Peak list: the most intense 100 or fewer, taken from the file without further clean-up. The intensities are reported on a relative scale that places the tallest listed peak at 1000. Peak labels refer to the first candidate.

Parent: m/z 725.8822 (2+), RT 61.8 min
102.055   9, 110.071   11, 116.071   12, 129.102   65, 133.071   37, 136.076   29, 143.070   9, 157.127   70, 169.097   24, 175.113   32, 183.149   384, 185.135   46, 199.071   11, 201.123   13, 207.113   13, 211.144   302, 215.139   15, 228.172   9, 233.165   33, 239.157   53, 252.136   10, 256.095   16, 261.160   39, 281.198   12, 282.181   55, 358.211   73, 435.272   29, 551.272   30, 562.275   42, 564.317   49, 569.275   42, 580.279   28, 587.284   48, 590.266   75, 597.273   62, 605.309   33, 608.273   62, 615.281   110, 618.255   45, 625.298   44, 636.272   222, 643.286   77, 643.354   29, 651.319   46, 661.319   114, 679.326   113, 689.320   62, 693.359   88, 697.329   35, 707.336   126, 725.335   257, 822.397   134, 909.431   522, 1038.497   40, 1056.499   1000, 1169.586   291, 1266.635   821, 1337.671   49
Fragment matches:
435.272: y3
564.317: y4
693.359: y5
822.397: y6
909.431: y7
1056.499: y8
1169.586: y9
1266.635: y10
1337.671: y11
282.181: b3
1038.497: y8-H2O
169.097: int(AP)
183.149: int(PL-CO)
211.144: int(PL)
233.165: int(LF-CO)
261.160: int(LF)
358.211: int(PLF)
102.055: immonium E
Best match: LAPLFSEEELFR (prob. 0.99)
Chemical formula: C68H103N15O20; Calculated monoisotopic mass: 1449.7504 Da; Error: -0.4 ppm; Share of listed intensity explained: 65%; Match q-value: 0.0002; Precursor neutral mass: 1449.750 Da; Stretches of unproven order: L10-R12

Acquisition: Digestion protease: trypsin.